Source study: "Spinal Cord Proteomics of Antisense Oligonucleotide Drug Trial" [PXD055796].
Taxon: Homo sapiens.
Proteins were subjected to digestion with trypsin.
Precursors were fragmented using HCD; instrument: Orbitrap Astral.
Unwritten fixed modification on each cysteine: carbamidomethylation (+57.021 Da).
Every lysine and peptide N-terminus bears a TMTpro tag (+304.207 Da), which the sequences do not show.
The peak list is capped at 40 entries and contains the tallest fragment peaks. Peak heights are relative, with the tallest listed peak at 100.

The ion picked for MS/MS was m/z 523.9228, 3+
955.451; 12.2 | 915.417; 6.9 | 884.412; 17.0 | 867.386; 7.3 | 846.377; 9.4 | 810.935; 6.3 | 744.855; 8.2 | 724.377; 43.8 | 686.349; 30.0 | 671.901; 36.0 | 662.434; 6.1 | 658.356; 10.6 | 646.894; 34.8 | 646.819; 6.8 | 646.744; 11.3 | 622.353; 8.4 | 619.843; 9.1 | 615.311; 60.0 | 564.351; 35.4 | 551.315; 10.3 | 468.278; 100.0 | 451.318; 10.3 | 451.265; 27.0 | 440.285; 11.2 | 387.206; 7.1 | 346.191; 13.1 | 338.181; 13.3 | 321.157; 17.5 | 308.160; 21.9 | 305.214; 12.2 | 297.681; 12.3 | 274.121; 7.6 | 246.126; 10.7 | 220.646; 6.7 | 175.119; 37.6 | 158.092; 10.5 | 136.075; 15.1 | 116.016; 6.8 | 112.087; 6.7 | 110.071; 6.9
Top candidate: YM[+15.9949]ACCLLYR
Estimated confidence: 99%
Modified residues: oxidation on M2 | Calculated mass: 1568.7474 Da | Precursor mass error: -0.5 ppm | Intensity explained: 72% | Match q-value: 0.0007 | Observed mass: 1568.747 Da
Assignments:
ion	m/z
imm R-NH3	112.09
imm Y	136.08
y1-NH3	158.09
y1	175.12
internal CL-CO	246.13
internal CL	274.12
cleaved tag	305.21
y2-NH3	321.16
y2	338.18
internal CLL	387.21
a1	440.29
y3	451.27
b1	468.28
b2-CH4SO	551.32
y4	564.35
b2	615.31
b3-CH4SO	622.35
a3	658.36
b3	686.35
y5	724.38
b4	846.38
y6-NH3	867.39
y6	884.41
y7	955.45